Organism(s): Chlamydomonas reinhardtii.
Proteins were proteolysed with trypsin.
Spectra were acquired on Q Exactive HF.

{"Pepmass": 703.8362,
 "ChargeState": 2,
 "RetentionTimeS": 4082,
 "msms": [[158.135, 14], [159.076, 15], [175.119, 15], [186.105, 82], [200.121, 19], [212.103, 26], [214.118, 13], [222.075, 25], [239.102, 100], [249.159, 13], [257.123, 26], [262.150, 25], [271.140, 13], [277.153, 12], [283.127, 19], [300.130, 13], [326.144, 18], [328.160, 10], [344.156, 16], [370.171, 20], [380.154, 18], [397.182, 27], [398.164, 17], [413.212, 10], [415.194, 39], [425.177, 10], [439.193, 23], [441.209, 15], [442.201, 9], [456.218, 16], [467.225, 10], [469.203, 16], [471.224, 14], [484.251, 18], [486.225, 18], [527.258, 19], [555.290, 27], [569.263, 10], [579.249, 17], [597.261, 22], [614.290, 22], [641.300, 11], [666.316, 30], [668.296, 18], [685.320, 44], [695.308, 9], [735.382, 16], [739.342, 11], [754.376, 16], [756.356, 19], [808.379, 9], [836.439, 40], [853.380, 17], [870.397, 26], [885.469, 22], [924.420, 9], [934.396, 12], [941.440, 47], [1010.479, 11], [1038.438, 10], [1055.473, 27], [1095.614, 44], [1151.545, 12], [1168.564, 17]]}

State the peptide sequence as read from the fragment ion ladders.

The precursor at m/z 703.8362, charge 2+, has a neutral mass of 1405.658 Da.

b ladder, starting at 1.007 for a proton, read from the N-terminus:
b2 159.076: +158.069 = a gap (could be A + S, or G + T, in either order)
b4 344.156: +185.080 = a gap (could be A + N, or G + Q, in either order)
b5 415.194: +71.038 = A
b6 486.225: +71.031 = A
b7 614.290: +128.065 = Q
b8 685.320: +71.030 = A
b9 756.356: +71.036 = A
b10 870.397: +114.041 = N
b11 941.440: +71.043 = A
b12 1055.473: +114.033 = N
b13 1168.564: +113.091 = L/I
Spacing between the final b ion and MH+ minus water: 220.09 = a gap (could be G + Y, in either order)

These steps get as far as {158.069}{185.080}AAQAANANL{220.09}, leaving the gaps open. L stands for leucine or isoleucine, which have the same mass.

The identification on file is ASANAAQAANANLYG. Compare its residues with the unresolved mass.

Gap 158.069 -> AS (158.069)
Gap 185.080 -> AN (185.080)
Gap 220.09 -> YG (220.085)
Whole peptide: calculated 1405.659 Da, measured 1405.658.

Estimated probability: 0.99
Peaks accounted for:
b2 159.076
b3-H2O 212.103
y2 239.102
int(LY-CO) 249.159
int(ANA) 257.123
int(AAQ) 271.140
int(LY) 277.153
int(NAN) 300.130
b4-H2O 326.144
int(ANAA) 328.160
b4 344.156
b5-H2O 397.182
b5-NH3 398.164
int(NANL) 413.212
b5 415.194
b6-NH3 469.203
b6 486.225
b7-NH3 597.261
b7 614.290
b8-NH3 668.296
b8 685.320
b9-NH3 739.342
b9 756.356
b10-NH3 853.380
b10 870.397
b11-NH3 924.420
b11 941.440
b12 1055.473
b13-NH3 1151.545
b13 1168.564